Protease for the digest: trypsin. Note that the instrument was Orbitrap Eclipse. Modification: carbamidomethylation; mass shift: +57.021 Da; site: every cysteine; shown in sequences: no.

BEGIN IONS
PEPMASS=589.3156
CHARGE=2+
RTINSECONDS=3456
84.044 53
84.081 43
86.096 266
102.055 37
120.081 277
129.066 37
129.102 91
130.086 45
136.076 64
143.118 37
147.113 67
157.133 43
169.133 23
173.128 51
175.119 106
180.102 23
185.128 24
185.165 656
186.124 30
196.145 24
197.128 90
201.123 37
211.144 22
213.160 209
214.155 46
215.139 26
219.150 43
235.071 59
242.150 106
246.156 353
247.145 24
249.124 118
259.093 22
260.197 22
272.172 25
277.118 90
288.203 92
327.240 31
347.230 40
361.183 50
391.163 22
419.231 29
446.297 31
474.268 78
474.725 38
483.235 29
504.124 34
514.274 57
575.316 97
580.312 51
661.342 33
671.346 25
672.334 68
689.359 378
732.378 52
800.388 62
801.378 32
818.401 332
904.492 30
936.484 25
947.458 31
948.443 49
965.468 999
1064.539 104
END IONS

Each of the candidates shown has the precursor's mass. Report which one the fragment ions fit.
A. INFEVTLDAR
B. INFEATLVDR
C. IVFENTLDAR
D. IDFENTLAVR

Answer: C

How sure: 0.99
Marked peaks:
mz,ion
84.044,immonium E-18
86.096,immonium L/I
102.055,immonium E
120.081,immonium F
175.119,y1
185.165,a2
197.128,internal TL-18
213.160,b2
215.139,internal TL
219.150,internal VF-28
246.156,y2
247.145,internal VF
249.124,internal FE-28
277.118,internal FE
361.183,y3
391.163,internal FEN
474.268,y4
474.725,y8-17^2
483.235,y8^2
575.316,y5
580.312,precursor-18^2
671.346,y6-18
672.334,y6-17
689.359,y6
800.388,y7-18
801.378,y7-17
818.401,y7
947.458,y8-18
948.443,y8-17
965.468,y8
1064.539,y9